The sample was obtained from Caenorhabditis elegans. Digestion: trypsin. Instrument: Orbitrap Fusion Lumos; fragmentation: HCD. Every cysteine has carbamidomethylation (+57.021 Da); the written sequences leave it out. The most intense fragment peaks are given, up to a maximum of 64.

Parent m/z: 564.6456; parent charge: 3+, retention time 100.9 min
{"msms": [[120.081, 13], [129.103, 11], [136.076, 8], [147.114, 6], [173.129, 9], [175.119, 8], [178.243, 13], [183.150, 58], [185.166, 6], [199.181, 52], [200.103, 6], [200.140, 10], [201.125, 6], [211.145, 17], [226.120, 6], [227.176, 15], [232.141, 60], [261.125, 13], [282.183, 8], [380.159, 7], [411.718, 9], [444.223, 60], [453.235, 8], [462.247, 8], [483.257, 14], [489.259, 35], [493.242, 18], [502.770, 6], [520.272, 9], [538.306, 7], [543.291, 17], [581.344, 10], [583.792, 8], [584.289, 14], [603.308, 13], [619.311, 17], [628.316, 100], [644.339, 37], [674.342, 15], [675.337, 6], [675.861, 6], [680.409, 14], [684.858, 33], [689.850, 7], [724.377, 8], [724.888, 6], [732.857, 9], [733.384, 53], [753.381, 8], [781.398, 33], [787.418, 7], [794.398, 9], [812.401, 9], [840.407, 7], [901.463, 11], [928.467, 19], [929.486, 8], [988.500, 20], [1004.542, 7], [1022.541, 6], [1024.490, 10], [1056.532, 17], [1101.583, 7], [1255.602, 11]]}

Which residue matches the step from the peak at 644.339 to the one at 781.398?
Between the peaks lies a gap of 137.059, matching histidine (H), for which the residue mass is 137.059.

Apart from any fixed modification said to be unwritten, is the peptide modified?
No modifications to list.

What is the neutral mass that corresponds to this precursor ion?
1690.915 Da = 3 × (m/z − 1.00728).

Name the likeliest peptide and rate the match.
LLPIAQQFHTVPDGR
Assignment confidence: 0.99

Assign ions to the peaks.
Imm-F (120.081); int(TV-CO) (173.129); y1 (175.119); int(LP-CO) (183.150); a2 (199.181); int(AQ) (200.103); int(TV) (201.125); int(LP) (211.145); b2 (227.176); y2 (232.141); int(PIA) (282.183); y4 (444.223); y13³⁺ (489.259); y5 (543.291); y10-H2O²⁺ (583.792); y10-NH3²⁺ (584.289); y11-H2O²⁺ (619.311); y11²⁺ (628.316); y6 (644.339); y12²⁺ (684.858); y13-H2O²⁺ (724.377); y13²⁺ (733.384); y7 (781.398); y8 (928.467); y9 (1056.532)
Apparently also in the isolation window: NIKPQVLSEM[+15.9949]ISNLAYQHR (4+), giving b5 (581.344); y5 (674.342); b6 (680.409); y7 (901.463); y8 (988.500); y9 (1101.583)